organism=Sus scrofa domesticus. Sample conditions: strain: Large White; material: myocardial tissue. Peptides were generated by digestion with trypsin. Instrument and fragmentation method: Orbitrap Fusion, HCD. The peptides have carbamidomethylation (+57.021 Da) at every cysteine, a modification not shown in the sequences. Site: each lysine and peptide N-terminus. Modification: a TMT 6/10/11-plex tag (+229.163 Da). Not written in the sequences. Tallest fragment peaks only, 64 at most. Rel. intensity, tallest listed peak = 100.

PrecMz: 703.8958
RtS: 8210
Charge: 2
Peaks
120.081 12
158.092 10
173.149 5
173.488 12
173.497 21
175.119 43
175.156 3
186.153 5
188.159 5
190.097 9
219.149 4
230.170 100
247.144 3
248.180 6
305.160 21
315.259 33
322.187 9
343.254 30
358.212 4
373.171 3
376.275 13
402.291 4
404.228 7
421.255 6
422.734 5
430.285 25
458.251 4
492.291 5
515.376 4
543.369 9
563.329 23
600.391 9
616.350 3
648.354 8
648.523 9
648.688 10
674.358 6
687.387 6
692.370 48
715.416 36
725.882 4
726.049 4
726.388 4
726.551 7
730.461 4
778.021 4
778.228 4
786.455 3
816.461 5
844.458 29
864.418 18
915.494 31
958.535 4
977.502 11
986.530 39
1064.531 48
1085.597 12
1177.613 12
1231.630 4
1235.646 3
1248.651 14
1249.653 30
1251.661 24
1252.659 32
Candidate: ISLGDEAAVFR
ID confidence: 0.99
Other candidates: -
Modified residues: only the fixed ones
Formula: C60[13C]4H104N15[15N]O19
Explained intensity: 70%
Backbone bonds with an ion: 10 of 10
Order not shown by the fragments: none
Fragment ions: [(230.17, "tag ion"), (692.37, "y6"), (1064.53, "y10"), (175.12, "y1"), (986.53, "b8"), (715.42, "b5"), (315.26, "a1"), (915.49, "b7"), (343.25, "b1"), (844.46, "b6"), (430.29, "b2"), (563.33, "y5"), (305.16, "y2-NH3"), (864.42, "y8"), (1085.60, "b9"), (120.08, "imm(F)"), (977.50, "y9"), (158.09, "y1-NH3"), (600.39, "b4"), (322.19, "y2"), (543.37, "b3"), (404.23, "y3-NH3"), (674.36, "y6-H2O"), (421.26, "y3"), (816.46, "a6"), (492.29, "y4"), (515.38, "a3"), (958.54, "a8"), (402.29, "a2"), (219.15, "int. VF-CO"), (373.17, "int. SLGD"), (247.14, "int. VF")]